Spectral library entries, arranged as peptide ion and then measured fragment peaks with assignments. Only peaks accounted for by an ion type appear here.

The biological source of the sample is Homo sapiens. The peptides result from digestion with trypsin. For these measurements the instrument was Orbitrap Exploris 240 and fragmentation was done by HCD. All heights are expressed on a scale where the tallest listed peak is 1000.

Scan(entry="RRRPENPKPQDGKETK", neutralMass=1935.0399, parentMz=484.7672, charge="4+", mz=np.array([129.102, 130.086, 147.113, 186.124, 226.120, 226.155, 230.150, 248.160, 339.693, 340.196, 341.146, 345.537, 348.207, 359.192, 377.888, 396.715, 405.229, 451.733, 453.755, 458.916, 480.265, 480.514, 480.764, 509.288, 517.802, 520.622, 562.319, 563.636, 597.320, 597.652, 630.362, 677.348, 679.359, 687.872, 707.870, 716.385, 902.453]), i=np.array([1000, 256, 294, 91, 63, 144, 109, 487, 74, 77, 65, 508, 97, 73, 60, 221, 242, 162, 125, 115, 530, 819, 694, 314, 478, 261, 158, 362, 102, 211, 69, 196, 107, 135, 65, 101, 164]), annotation=["y1-18", "y1-17", "y1", "int. GK", "int. PQ", "b3-18^2", "y2-18", "y2", "b5-17^2", "int. NPK", "int. PEN", "b8^3", "b5^2", "y3-18", "b9^3", "b6-17^2", "b6^2", "y8^2", "b7^2", "b11^3", "precursor-18^4", "precursor-17^4", "precursor-17^4 iso1", "b8-17^2", "b8^2", "b13^3", "y5", "b14^3", "b15^3", "b15^3 iso1", "b10^2", "y6", "b11-17^2", "b11^2", "b12-17^2", "b12^2", "y8"])
Confidence in the match: 99%